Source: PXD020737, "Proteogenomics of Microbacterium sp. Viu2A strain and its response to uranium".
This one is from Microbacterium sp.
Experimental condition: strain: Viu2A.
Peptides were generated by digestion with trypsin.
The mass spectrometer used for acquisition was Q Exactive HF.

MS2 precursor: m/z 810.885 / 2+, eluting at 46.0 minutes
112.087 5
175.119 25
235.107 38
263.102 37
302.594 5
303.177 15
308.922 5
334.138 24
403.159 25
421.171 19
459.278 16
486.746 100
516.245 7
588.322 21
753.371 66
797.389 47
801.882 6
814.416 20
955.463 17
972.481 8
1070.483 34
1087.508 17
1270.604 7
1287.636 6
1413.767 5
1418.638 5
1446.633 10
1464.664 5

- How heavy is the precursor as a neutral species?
  Result 1619.755 Da; calc: (m/z − 1.00728) × 2.

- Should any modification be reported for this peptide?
  No.

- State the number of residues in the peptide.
  14 residues in total.

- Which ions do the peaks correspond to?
  112.087 → imm. R-NH3
175.119 → y1
235.107 → a2
263.102 → b2
303.177 → y2
334.138 → b3
403.159 → b4-H2O
421.171 → b4
459.278 → y3
486.746 → y8++
516.245 → b5-H2O
588.322 → y4
753.371 → y13++
797.389 → y6-NH3
801.882 → precursor-H2O++
814.416 → y6
955.463 → y8-NH3
972.481 → y8
1070.483 → y9-NH3
1087.508 → y9
1270.604 → y11-NH3
1287.636 → y11

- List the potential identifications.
  1) DFASIDSAPEERQR (99%)

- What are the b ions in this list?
  b2, b3 and b4.